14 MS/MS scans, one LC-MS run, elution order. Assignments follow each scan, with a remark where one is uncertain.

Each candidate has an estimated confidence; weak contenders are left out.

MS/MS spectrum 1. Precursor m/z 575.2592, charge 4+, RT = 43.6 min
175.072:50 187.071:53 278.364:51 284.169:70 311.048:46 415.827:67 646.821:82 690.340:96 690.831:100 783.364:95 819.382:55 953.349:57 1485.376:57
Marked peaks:
175.072 → a2
187.071 → int GE
284.169 → y2
646.821 → y11²⁺
690.340 → y12²⁺
783.364 → y14²⁺
Candidate: SDTTAGEAGESSELHQVDAEHK (0.60); else something unlisted (0.40)

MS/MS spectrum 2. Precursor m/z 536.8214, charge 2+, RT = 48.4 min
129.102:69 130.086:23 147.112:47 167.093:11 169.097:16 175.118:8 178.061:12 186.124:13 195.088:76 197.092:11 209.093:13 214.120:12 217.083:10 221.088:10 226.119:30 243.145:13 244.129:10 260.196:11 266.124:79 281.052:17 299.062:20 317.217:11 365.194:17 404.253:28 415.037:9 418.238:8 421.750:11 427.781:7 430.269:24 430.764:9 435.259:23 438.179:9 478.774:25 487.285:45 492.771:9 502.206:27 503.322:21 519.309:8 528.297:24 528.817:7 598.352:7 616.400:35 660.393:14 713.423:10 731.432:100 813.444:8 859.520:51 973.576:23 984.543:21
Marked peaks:
129.102 → y1-H2O
130.086 → y1-NH3
147.112 → y1
186.124 → a2
197.092 → b2-NH3
214.120 → b2
243.145 → int NK
244.129 → int KD
260.196 → y2
317.217 → y3
404.253 → y4
421.750 → y8-NH3²⁺
430.269 → y8²⁺
478.774 → y9-NH3²⁺
487.285 → y9²⁺
503.322 → y5
616.400 → y6
713.423 → y7-H2O
731.432 → y7
813.444 → b8
859.520 → y8
973.576 → y9
Candidate: VNKDIVSGLK (0.99)
Organism: Mus musculus

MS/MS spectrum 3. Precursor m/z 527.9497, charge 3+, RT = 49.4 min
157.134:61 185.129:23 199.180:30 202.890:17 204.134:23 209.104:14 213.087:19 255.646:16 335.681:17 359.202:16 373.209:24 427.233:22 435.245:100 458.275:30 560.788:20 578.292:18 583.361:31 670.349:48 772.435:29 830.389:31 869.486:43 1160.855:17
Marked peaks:
335.681 → y6²⁺
359.202 → y3
458.275 → y4
583.361 → b5
670.349 → y6
Candidate: RVVIDNTNPDVPSR (0.90)
Organism: Mus musculus

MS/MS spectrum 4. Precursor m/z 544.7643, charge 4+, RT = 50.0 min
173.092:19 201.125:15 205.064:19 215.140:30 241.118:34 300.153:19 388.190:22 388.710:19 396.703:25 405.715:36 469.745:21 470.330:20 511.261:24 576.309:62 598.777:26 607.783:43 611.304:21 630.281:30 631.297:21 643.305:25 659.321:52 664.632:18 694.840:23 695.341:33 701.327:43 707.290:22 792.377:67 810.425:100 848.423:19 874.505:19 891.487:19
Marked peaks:
205.064 → int M(ox)G
300.153 → int EVA
396.703 → y8-H2O²⁺
405.715 → y8²⁺
469.745 → y10²⁺
576.309 → y6
598.777 → y12-H2O²⁺
607.783 → y12²⁺
611.304 → y13-CH4SO²⁺
643.305 → y13²⁺
792.377 → b6
810.425 → y8
Candidate: IKEEYEVAEM(ox)GAPHGSASVR (0.90)
Organism: Mus musculus

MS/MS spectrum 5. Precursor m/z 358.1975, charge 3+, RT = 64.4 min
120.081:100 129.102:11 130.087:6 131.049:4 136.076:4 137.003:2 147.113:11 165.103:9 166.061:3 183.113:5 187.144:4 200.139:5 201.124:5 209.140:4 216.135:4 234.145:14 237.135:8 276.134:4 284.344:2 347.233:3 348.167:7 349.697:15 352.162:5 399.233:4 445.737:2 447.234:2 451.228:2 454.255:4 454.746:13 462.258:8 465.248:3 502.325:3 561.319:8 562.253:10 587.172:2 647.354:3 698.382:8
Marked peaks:
120.081 → imm F
129.102 → y1-H2O
130.087 → y1-NH3
147.113 → y1
183.113 → int IS-H2O
201.124 → int IS
209.140 → int VH-CO
216.135 → y2-H2O
234.145 → y2
237.135 → int VH
276.134 → b2
347.233 → y3
349.697 → y6²⁺
352.162 → int HVD
399.233 → y7²⁺
451.228 → int VHVD
454.255 → y8-H2O²⁺
454.746 → y8-NH3²⁺
462.258 → y4
465.248 → int HVDI
561.319 → y5
698.382 → y6
Candidate: FQVHVDISK (0.99)
Organism: Mus musculus

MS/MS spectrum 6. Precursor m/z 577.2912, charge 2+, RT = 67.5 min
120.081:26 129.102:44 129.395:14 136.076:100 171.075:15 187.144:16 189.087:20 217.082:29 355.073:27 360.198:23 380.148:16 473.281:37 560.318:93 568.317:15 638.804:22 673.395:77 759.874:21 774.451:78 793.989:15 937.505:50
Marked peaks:
129.102 → y1-H2O
136.076 → imm Y
189.087 → a2
217.082 → b2
380.148 → b3
774.451 → y6
937.505 → y7
Candidate: (ac)-SSYQKELEK (0.75); else something unlisted (0.25)

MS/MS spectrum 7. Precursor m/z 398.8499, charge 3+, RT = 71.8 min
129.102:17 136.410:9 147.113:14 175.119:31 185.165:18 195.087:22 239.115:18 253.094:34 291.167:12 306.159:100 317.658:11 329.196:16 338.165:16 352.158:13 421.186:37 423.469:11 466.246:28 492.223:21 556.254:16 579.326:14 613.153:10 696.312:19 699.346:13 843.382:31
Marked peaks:
175.119 → y1
253.094 → int DH
306.159 → y2
352.158 → b3
421.186 → y3
492.223 → y4
556.254 → b5
696.312 → y6
843.382 → y7
Candidate: VDHFGFADMR (0.99)
Organism: Mus musculus

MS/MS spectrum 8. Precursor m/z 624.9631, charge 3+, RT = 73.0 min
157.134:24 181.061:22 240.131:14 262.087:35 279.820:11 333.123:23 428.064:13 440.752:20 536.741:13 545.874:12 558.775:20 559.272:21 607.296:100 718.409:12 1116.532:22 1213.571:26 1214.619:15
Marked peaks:
262.087 → b2
333.123 → b3
558.775 → y10²⁺
559.272 → y10²⁺ M+1
607.296 → y11²⁺
1116.532 → y10
1213.571 → y11
Candidate: NM(ox)AVLDPPDADHLYSAK (0.90)
Organism: Mus musculus

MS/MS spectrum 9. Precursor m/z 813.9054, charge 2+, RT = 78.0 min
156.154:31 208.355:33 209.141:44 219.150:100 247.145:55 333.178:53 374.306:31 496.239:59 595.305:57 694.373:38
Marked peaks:
219.150 → a2
247.145 → b2
333.178 → y3
496.239 → y4
595.305 → y5
694.373 → y6
Candidate: VFETDNNIVVYKGE (0.90)
Organism: Mus musculus

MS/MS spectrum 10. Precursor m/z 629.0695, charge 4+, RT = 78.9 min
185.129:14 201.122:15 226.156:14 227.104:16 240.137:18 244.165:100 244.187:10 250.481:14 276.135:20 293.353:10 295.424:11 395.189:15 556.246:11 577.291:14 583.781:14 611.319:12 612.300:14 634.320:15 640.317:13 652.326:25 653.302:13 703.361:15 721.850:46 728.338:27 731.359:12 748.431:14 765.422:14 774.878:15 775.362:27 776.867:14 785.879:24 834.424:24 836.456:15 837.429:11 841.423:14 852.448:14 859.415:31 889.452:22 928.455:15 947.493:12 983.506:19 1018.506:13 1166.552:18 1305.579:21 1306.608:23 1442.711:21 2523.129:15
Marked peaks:
226.156 → y2-H2O
240.137 → b2-H2O
244.165 → y2
395.189 → int PAPE
634.320 → b12²⁺
652.326 → b6
703.361 → y6
731.359 → y13²⁺
765.422 → b7
774.878 → y14²⁺
834.424 → b8-H2O
852.448 → b8
889.452 → y8
1018.506 → y9
Candidate: EKPAPELSLSSQDLESVSKEDPK (0.90)
Organism: Mus musculus

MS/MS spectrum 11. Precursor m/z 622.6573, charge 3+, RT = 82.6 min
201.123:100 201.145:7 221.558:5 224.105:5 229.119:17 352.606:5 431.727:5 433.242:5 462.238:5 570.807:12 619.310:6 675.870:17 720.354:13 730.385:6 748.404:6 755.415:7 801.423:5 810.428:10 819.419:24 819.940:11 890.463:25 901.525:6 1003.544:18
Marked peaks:
201.123 → a2
229.119 → b2
433.242 → y5
570.807 → y12²⁺
619.310 → y7
675.870 → y14²⁺
720.354 → y8
801.423 → y9-H2O
810.428 → y17-H2O²⁺
819.419 → y9
890.463 → y10
1003.544 → y11
Candidate: DIESAPLHIAVTGETGAGK (0.99)
Organism: Mus musculus

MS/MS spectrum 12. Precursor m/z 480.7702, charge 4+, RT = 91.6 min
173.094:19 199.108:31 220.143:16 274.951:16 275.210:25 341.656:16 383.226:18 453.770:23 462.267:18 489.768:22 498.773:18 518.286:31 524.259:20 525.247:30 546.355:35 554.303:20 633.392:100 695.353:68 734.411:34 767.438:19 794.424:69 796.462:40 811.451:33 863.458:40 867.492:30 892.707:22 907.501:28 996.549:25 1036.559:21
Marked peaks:
275.210 → y2
453.770 → b8-H2O²⁺
489.768 → y9-H2O²⁺
498.773 → y9²⁺
518.286 → b9-H2O²⁺
524.259 → b4-H2O
525.247 → b4-NH3
546.355 → y5
554.303 → b10-NH3²⁺
633.392 → y6
695.353 → b6-NH3
794.424 → b7-NH3
796.462 → y7
811.451 → b7
867.492 → y8
907.501 → b8-NH3
996.549 → y9
1036.559 → b9-NH3
Candidate: QLYHLGVIEAYSGLTKK (0.90)
Organism: Mus musculus

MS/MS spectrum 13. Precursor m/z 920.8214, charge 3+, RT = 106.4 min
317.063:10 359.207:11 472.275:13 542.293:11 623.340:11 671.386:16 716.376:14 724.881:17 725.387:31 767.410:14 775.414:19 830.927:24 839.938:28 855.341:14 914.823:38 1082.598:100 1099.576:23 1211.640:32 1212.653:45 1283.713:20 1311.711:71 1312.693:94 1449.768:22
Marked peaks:
359.207 → y3
671.386 → y6
716.376 → b12-NH3²⁺
724.881 → b12²⁺
725.387 → y13²⁺
775.414 → b13²⁺
830.927 → b14-H2O²⁺
839.938 → b14²⁺
914.823 → p-H2O³⁺
1082.598 → y10
1099.576 → b9
1211.640 → y11
1212.653 → b10
1311.711 → b11
1312.693 → y12
1449.768 → y13
Candidate: LDLERETIELVHTEPTNVAQLPSR (0.90)
Organism: Mus musculus

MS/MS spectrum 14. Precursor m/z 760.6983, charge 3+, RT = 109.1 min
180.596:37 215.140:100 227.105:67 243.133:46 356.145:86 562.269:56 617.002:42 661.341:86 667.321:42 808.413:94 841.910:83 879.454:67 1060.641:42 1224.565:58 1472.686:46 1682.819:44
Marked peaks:
215.140 → a2
227.105 → int EP
243.133 → b2
356.145 → int EPE
562.269 → y4
661.341 → y5
808.413 → b7
841.910 → y14²⁺
879.454 → y7
1224.565 → y10
1472.686 → b13
1682.819 → y14
Candidate: IEPEEPITFSEEAFVSHYR (0.90)
Organism: Mus musculus

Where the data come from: The origin of the sample is Mus musculus. Digestion: trypsin. Spectra from Orbitrap Exploris 480, fragmentation method HCD.